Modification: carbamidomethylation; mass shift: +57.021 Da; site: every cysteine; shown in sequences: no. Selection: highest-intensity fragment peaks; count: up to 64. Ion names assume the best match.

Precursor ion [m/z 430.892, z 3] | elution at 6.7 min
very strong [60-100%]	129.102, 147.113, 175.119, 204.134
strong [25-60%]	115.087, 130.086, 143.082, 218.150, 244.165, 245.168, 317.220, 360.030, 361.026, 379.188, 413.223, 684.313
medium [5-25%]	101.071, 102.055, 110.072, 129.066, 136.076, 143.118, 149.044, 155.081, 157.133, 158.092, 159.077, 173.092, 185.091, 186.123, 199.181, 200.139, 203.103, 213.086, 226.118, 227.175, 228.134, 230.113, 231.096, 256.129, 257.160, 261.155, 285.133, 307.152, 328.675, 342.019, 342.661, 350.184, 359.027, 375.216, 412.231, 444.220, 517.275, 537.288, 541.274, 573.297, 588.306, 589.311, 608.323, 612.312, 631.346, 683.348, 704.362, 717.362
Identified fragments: 147.113: y1 +K | 537.288: y5 | 608.323: y6 +A | 412.231: b4 | 541.274: b5 +E | 612.312: b6 +A | 683.348: b7 +A | 129.102: y1-H2O | 130.086: y1-NH3 | 102.055: imm(E)
Match: RPASEAAATTSTK
How sure: 0.90
Modified residues: none; Molecular formula: C52H91N17O21; Calculated mass: 1289.6575 Da; Intensity explained: 21%; Bonds covered: 6 of 12; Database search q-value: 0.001; Stretches of unproven order: R1-S4, T9-T12

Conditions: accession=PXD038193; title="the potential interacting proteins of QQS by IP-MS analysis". The analysed material came from Arabidopsis thaliana. Recorded for this sample: material: anthers; time: flower stage 12-15; genotype: QQS overexpression (35S:QQS-GFP); extract: anti-GFP immunoprecipitation. Enzymatic digestion was performed using trypsin. MS instrument: LTQ | fragmentation: HCD.